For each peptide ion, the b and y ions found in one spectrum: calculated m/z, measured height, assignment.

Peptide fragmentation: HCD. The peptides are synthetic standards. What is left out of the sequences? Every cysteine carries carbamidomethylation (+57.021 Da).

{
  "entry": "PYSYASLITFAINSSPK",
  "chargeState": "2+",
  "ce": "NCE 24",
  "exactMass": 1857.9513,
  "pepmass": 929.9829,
  "peakList": [[147.113, 10, "y1"], [244.166, 20, "y2"], [261.123, 35, "b2"], [348.155, 24, "b3"], [418.230, 8, "y4"], [511.219, 16, "b4"], [532.273, 26, "y5"], [582.256, 31, "b5"], [645.357, 18, "y6"], [669.288, 12, "b6"], [716.394, 24, "y7"], [782.372, 26, "b7"], [863.462, 29, "y8"], [895.456, 36, "b8"], [964.510, 100, "y9"], [996.504, 15, "b9"], [1077.594, 93, "y10"], [1190.678, 37, "y11"], [1277.710, 69, "y12"], [1348.747, 41, "y13"], [1511.810, 12, "y14"], [1598.842, 26, "y15"]]
}

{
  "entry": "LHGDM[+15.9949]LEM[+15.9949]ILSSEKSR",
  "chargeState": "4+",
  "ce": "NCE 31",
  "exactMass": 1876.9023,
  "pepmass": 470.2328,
  "peakList": [[175.119, 8, "y1"], [212.103, 2, "b4^2+"], [251.150, 28, "b2"], [262.151, 12, "y2"], [285.621, 11, "b5^2+"], [303.664, 7, "y5^2+"], [308.172, 1, "b3"], [342.163, 2, "b6^2+"], [347.180, 23, "y6^2+"], [356.190, 2, "y9^3+"], [390.246, 13, "y3"], [403.722, 34, "y7^2+"], [406.684, 2, "b7^2+"], [423.199, 26, "b4"], [460.264, 18, "y8^2+"], [519.289, 11, "y4"], [533.782, 36, "y9^2+"], [570.234, 72, "b5"], [598.303, 10, "y10^2+"], [606.321, 29, "y5"], [683.318, 33, "b6"], [693.353, 100, "y6"], [806.437, 68, "y7"], [812.361, 8, "b7"], [919.521, 16, "y8"]]
}

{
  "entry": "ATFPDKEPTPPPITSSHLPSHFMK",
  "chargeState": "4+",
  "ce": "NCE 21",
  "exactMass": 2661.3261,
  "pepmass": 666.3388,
  "peakList": [[147.113, 2, "y1"], [173.092, 10, "b2"], [320.160, 5, "b3"], [443.719, 3, "b8^2+"], [494.243, 13, "b9^2+"], [526.941, 2, "y14^3+"], [542.769, 3, "b10^2+"], [559.292, 100, "y15^3+"], [562.281, 6, "y4"], [591.295, 2, "b11^2+"], [625.326, 4, "y17^3+"], [636.314, 3, "y11^2+"], [649.313, 8, "y5"], [660.335, 3, "b6"], [741.382, 12, "y13^2+"], [746.365, 10, "y6"], [749.381, 2, "y20^3+"], [781.732, 26, "y21^3+"], [789.378, 9, "b7"], [789.909, 24, "y14^2+"], [790.404, 36, "b15^2+"], [830.754, 7, "y22^3+"], [838.435, 49, "y15^2+"], [859.449, 2, "y7"], [937.485, 4, "y17^2+"], [987.478, 40, "b9"]]
}

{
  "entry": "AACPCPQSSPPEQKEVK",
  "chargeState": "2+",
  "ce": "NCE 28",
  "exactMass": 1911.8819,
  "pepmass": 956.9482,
  "peakList": [[147.113, 1, "y1"], [246.181, 7, "y2"], [303.112, 18, "b3"], [375.224, 3, "y3"], [503.319, 5, "y4"], [560.196, 11, "b5"], [631.377, 4, "y5"], [657.248, 3, "b6"], [677.354, 16, "y12^2+"], [757.369, 2, "y13^2+"], [785.307, 4, "b7"], [805.896, 100, "y14^2+"], [834.361, 1, "b15^2+"], [857.473, 2, "y7"], [872.339, 4, "b8"], [883.895, 5, "b16^2+"], [885.911, 33, "y15^2+"], [954.525, 38, "y8"], [959.371, 11, "b9"], [1041.557, 11, "y9"], [1128.589, 8, "y10"], [1353.701, 24, "y12"], [1610.784, 6, "y14"]]
}

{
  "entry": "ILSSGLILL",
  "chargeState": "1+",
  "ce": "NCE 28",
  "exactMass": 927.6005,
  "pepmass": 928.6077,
  "peakList": [[227.175, 10, "b2"], [245.186, 5, "y2"], [314.207, 3, "b3"], [458.261, 60, "b5"], [571.345, 100, "b6"], [684.429, 62, "b7"], [702.440, 3, "y7"], [797.513, 20, "b8"]]
}

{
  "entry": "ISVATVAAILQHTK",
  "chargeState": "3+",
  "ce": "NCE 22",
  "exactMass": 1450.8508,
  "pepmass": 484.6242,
  "peakList": [[147.113, 2, "y1"], [201.123, 26, "b2"], [248.160, 3, "y2"], [300.192, 2, "b3"], [370.227, 2, "y6^2+"], [385.219, 4, "y3"], [441.264, 4, "y8^2+"], [490.798, 4, "y9^2+"], [513.278, 5, "y4"], [541.322, 10, "y10^2+"], [576.840, 39, "y11^2+"], [626.362, 82, "y5"], [626.375, 82, "y12^2+"], [669.891, 100, "y13^2+"], [739.446, 6, "y6"], [810.483, 4, "y7"], [881.520, 6, "y8"], [980.589, 2, "y9"]]
}

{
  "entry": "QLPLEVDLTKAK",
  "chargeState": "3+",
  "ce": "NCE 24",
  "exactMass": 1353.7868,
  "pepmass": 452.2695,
  "peakList": [[147.113, 2, "y1"], [218.150, 3, "y2"], [242.150, 11, "b2"], [280.692, 5, "y5^2+"], [338.205, 6, "y6^2+"], [346.245, 3, "y3"], [387.740, 8, "y7^2+"], [447.293, 12, "y4"], [452.261, 15, "y8^2+"], [508.803, 9, "y9^2+"], [557.329, 100, "y10^2+"], [560.377, 10, "y5"], [581.329, 4, "b5"], [613.871, 2, "y11^2+"], [675.404, 24, "y6"], [680.398, 1, "b6"], [774.472, 10, "y7"], [795.425, 1, "b7"], [903.515, 13, "y8"], [1016.599, 3, "y9"]]
}

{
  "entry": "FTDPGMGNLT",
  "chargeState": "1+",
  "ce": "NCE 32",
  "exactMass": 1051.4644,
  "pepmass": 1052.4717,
  "peakList": [[364.150, 7, "b3"], [518.225, 18, "b5"], [535.254, 5, "y5"], [649.265, 23, "b6"], [689.329, 100, "y7"], [706.286, 11, "b7"], [804.356, 4, "y8"], [820.329, 17, "b8"], [933.413, 21, "b9"]]
}